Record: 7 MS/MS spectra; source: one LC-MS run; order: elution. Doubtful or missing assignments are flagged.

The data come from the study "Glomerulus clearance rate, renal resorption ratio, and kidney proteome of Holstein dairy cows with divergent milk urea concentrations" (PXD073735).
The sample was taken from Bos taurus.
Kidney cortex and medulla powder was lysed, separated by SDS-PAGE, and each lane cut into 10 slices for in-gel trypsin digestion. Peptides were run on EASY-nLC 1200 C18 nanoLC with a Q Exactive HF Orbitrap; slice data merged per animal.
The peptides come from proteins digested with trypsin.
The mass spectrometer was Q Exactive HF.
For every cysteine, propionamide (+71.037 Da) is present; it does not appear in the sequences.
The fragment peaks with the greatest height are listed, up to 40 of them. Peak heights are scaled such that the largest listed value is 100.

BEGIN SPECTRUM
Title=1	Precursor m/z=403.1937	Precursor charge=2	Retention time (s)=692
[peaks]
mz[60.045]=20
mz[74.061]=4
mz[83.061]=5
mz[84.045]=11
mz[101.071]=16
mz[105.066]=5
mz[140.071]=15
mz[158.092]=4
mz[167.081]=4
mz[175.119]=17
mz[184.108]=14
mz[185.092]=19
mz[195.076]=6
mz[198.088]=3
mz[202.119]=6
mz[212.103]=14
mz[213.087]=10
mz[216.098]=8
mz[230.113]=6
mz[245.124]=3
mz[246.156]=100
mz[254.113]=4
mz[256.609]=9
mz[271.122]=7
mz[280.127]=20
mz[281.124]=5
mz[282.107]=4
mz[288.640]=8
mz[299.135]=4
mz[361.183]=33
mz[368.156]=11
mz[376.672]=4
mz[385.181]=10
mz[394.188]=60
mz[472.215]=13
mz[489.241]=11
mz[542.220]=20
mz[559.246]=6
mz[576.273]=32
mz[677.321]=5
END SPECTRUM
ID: QTSQDAR
Confidence: very strong, 99%
Ion assignments:
| m/z | ion |
|---|---|
| 175.119 | y1 |
| 246.156 | y2 |
| 361.183 | y3 |
| 489.241 | y4 |
| 245.124 | y4^2+ |
| 576.273 | y5 |
| 288.640 | y5^2+ |
| 677.321 | y6 |
| 230.113 | b2 |
| 158.092 | y1-17 |
| 472.215 | y4-17 |
| 559.246 | y5-17 |
| 280.127 | y5-17^2+ |
| 212.103 | b2-18 |
| 213.087 | b2-17 |
| 299.135 | b3-18 |
| 542.220 | b5-18 |
| 101.071 | a1 |
| 202.119 | a2 |
| 394.188 | p-18^2+ |
| 198.088 | internal-SQ-18 |
| 216.098 | internal-SQ |
| 60.045 | immonium S |
| 74.061 | immonium T |
| 84.045 | immonium Q-17 |

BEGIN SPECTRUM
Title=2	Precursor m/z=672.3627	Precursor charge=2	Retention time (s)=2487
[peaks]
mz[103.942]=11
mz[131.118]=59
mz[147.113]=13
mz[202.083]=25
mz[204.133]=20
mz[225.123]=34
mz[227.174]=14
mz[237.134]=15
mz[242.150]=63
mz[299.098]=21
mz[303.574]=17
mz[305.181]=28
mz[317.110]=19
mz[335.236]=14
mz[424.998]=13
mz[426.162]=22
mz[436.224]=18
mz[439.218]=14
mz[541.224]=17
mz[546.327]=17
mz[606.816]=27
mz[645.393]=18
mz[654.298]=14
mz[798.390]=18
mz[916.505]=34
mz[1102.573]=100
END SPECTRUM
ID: LQGEGAE[+14.0157]VQLTGK
Confidence: strong, 85%
Alternatives: anything else (very weak, 15%)
Ion assignments:
| m/z | ion |
|---|---|
| 147.113 | y1 |
| 204.133 | y2 |
| 305.181 | y3 |
| 546.327 | y5 |
| 645.393 | y6 |
| 916.505 | y9 |
| 1102.573 | y11 |
| 242.150 | b2 |
| 798.390 | b8 |
| 606.816 | y12-18^2+ |
| 225.123 | b2-17 |

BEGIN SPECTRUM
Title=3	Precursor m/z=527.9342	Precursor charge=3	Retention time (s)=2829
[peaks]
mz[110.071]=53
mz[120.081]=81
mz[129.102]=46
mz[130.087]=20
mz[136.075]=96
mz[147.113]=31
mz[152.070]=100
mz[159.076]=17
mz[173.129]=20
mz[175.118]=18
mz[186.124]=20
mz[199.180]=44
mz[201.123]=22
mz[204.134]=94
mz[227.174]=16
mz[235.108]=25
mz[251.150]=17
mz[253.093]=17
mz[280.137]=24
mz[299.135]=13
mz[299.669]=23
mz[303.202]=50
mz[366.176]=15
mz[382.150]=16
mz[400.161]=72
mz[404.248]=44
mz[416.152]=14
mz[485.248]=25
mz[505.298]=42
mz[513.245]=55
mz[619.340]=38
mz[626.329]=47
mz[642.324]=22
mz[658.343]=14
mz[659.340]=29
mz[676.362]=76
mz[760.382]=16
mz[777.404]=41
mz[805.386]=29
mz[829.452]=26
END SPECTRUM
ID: unassigned

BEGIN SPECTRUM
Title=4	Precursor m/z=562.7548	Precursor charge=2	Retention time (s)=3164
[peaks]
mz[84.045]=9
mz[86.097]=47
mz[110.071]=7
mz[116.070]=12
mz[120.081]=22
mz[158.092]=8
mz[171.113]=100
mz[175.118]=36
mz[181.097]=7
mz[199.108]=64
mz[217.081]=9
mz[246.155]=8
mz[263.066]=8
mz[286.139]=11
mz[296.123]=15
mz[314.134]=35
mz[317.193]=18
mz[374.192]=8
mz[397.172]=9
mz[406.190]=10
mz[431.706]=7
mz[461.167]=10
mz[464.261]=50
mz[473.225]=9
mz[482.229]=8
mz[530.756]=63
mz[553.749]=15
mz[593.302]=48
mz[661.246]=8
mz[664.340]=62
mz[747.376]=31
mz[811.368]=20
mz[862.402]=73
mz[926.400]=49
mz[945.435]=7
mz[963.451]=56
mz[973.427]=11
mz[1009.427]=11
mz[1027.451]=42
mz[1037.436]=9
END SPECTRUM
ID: PTDM[+15.9949]AEFAAR
Confidence: very strong, 99%
Ion assignments:
| m/z | ion |
|---|---|
| 175.118 | y1 |
| 246.155 | y2 |
| 317.193 | y3 |
| 464.261 | y4 |
| 593.302 | y5 |
| 664.340 | y6 |
| 811.368 | y7 |
| 406.190 | y7^2+ |
| 926.400 | y8 |
| 1027.451 | y9 |
| 199.108 | b2 |
| 314.134 | b3 |
| 461.167 | b4 |
| 661.246 | b6 |
| 158.092 | y1-17 |
| 747.376 | y7-64 |
| 374.192 | y7-64^2+ |
| 862.402 | y8-64 |
| 963.451 | y9-64 |
| 1009.427 | y9-18 |
| 181.097 | b2-18 |
| 296.123 | b3-18 |
| 397.172 | b4-64 |
| 171.113 | a2 |
| 286.139 | a3 |
| 530.756 | p-64^2+ |
| 553.749 | p-18^2+ |
| 217.081 | internal-TD |
| 263.066 | internal-DM[+15.9949] |
| 84.045 | immonium E-18 |
| 120.081 | immonium F |

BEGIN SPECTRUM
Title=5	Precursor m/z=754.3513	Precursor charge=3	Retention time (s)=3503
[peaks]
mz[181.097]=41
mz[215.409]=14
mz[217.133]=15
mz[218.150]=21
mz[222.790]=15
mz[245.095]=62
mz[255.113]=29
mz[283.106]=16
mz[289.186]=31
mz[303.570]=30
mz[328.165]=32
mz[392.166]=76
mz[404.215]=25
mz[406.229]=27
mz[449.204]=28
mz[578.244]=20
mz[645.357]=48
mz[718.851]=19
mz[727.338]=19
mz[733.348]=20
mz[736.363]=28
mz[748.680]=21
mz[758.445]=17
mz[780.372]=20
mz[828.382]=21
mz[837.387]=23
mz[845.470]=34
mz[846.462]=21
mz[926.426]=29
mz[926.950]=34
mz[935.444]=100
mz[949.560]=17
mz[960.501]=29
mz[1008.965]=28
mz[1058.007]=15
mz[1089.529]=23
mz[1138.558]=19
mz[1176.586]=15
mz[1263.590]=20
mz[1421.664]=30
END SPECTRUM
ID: M[+15.9949]PFPVN[+0.9840]HGTSSEDSLLQDAAK
Confidence: strong, 85%
Alternatives: anything else (very weak, 15%)
Ion assignments:
| m/z | ion |
|---|---|
| 218.150 | y2 |
| 289.186 | y3 |
| 404.215 | y4 |
| 645.357 | y6 |
| 758.445 | y7 |
| 845.470 | y8 |
| 960.501 | y9 |
| 1089.529 | y10 |
| 1176.586 | y11 |
| 1263.590 | y12 |
| 1421.664 | y14 |
| 837.387 | y16^2+ |
| 935.444 | y18^2+ |
| 1008.965 | y19^2+ |
| 245.095 | b2 |
| 392.166 | b3 |
| 449.204 | b8^2+ |
| 828.382 | y16-18^2+ |
| 926.426 | y18-18^2+ |
| 181.097 | b2-64 |
| 328.165 | b3-64 |
| 578.244 | b11-17^2+ |
| 748.680 | p-17^3+ |

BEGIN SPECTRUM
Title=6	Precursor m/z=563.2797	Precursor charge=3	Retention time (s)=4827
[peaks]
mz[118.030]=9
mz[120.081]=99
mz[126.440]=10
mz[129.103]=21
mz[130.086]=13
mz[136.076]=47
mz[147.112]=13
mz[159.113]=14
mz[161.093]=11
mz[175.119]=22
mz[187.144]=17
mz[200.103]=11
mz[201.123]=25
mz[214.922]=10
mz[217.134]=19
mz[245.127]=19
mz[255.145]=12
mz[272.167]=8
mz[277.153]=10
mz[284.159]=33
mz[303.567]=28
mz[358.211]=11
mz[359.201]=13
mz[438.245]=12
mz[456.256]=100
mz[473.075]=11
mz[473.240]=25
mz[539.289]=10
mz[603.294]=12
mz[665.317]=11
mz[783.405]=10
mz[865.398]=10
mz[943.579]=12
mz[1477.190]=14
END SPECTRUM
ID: TSIYPFLDFM[+15.9949]PSPR at M+1
Confidence: strong, 90%
Ion assignments:
| m/z | ion |
|---|---|
| 175.119 | y1 |
| 272.167 | y2 |
| 359.201 | y3 |
| 456.256 | y4 |
| 603.294 | y5 |
| 865.398 | y7 |
| 255.145 | y2-17 |
| 438.245 | y4-18 |
| 284.159 | b3-18 |
| 161.093 | a2 |
| 201.123 | internal-SI |
| 217.134 | internal-PF-28 |
| 245.127 | internal-PF |
| 277.153 | internal-IY |
| 358.211 | internal-PFL |
| 473.240 | internal-PFLD |
| 120.081 | immonium F |
| 136.076 | immonium Y |

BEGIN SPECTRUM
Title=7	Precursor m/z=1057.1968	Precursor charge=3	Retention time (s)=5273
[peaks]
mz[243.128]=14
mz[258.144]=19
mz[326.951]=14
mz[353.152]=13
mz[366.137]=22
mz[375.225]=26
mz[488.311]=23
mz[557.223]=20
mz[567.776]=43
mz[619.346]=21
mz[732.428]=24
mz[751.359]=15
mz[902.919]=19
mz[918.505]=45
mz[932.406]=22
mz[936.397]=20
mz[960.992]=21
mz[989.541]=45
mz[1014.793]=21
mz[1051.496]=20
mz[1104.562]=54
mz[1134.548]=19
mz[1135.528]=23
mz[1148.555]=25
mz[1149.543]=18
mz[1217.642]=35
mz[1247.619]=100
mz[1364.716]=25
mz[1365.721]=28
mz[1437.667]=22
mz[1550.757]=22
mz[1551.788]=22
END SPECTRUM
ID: VPVAEGLEHSDLPDGTGEFLDAWLMLVEK at M+2
Confidence: strong, 90%
Ion assignments:
| m/z | ion |
|---|---|
| 375.225 | y3 |
| 488.311 | y4 |
| 619.346 | y5 |
| 732.428 | y6 |
| 918.505 | y7 |
| 989.541 | y8 |
| 1104.562 | y9 |
| 1217.642 | y10 |
| 1364.716 | y11 |
| 1550.757 | y13 |
| 960.992 | y17^2+ |
| 1134.548 | b11 |
| 567.776 | b11^2+ |
| 1247.619 | b12 |
| 258.144 | y2-18 |
| 1437.667 | b27-18^2+ |
| 1365.721 | y11 M+1 |